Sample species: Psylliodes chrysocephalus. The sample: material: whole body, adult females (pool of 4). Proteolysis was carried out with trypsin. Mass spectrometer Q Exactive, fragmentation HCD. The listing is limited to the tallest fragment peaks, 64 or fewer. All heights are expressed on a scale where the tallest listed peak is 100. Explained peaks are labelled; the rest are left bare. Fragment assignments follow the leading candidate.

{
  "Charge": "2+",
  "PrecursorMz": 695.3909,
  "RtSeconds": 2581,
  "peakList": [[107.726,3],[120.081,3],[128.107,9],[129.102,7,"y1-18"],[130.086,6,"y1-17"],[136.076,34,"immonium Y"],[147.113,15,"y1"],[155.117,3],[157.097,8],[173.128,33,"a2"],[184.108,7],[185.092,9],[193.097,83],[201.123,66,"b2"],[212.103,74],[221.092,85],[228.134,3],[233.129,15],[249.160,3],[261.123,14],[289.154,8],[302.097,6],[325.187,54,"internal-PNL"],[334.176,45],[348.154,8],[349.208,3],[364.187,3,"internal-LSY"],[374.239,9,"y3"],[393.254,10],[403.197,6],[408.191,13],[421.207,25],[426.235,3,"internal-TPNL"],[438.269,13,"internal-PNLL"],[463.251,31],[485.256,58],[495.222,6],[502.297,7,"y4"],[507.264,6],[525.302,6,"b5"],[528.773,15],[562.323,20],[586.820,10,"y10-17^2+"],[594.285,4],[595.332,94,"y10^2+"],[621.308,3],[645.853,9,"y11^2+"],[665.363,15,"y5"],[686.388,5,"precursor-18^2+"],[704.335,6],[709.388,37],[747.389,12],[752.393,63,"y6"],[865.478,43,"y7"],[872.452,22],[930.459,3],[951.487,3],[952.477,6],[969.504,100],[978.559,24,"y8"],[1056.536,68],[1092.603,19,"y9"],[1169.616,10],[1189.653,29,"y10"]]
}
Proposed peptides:
#1 VTPNLLSYQNIK: 0.99
Molecular formula: C63H104N16O19
Organism: Psylliodes chrysocephalus
Observed mass: 1388.767 Da
Residues the ladder does not order: N10-I11
Probable co-eluting peptide: GYISPYFVNTTK/2 at m/z 695.36, with 221.09 b2, 334.18 b3, 349.21 y3, 421.21 b4, 463.25 y4, 562.32 y5, 709.39 y6, 872.45 y7, 969.50 y8, 1056.54 y9, 1169.62 y10